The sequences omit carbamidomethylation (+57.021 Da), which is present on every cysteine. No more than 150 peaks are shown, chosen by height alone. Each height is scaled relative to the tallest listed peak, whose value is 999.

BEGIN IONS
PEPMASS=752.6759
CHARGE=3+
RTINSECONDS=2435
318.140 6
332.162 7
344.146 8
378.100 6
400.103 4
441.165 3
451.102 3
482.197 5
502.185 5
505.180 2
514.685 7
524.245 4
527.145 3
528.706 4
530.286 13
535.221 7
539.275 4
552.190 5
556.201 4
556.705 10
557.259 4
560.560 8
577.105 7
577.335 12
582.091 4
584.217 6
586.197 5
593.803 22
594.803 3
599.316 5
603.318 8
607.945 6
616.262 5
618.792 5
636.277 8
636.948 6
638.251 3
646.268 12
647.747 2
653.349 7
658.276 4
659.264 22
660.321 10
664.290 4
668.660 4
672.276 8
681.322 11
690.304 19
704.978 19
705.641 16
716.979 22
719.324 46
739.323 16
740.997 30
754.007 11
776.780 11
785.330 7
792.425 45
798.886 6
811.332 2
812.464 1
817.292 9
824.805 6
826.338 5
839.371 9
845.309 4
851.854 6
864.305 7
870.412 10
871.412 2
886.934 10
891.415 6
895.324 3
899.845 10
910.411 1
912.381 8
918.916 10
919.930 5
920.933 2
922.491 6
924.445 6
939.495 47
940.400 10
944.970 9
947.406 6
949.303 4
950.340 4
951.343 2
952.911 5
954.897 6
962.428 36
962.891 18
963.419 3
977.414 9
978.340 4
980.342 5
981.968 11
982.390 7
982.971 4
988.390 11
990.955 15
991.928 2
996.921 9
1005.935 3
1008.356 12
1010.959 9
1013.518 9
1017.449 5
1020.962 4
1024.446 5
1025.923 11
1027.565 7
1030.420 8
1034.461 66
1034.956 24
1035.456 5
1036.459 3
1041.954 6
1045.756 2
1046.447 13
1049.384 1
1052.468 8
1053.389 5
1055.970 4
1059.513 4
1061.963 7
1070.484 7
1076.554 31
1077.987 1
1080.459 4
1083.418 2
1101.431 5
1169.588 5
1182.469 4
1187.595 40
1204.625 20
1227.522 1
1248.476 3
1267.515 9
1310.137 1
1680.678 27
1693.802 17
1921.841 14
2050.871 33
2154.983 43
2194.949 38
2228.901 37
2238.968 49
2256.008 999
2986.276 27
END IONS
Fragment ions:
  2256.01 parent
  1034.46 y(19)^2
  939.50 y(8)
  792.43 y(7)
  2154.98 y(20)
  1187.60 y(10)-NH3
  962.43 y(17)^2
  2050.87 y(19)-NH3
  1076.55 y(9)
  1034.96 y(19)^2 13C
  659.26 b(13)^2
  593.80 y(10)-H2O^2
  1204.63 y(10)
  990.96 y(18)^2
  1046.45 b(20)-H2O^2
  577.34 y(5)
  918.92 y(16)^2
  996.92 b(19)-H2O^2
  332.16 internal-PFS
  1035.46 y(19)^2 13C2
  1059.51 y(9)-NH3
  1005.94 b(19)^2
  1077.99 y(20)^2
  910.41 y(16)-NH3^2
Suggested sequence: TSSGSGSGFFDQHFSQPFSVK plus a sodium ion in place of a proton (+21.982 Da), site not determined
Est. probability: 0.90

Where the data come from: The sample was obtained from Flavobacterium johnsoniae. The peptides come from proteins digested with trypsin. Spectra from timsTOF Pro.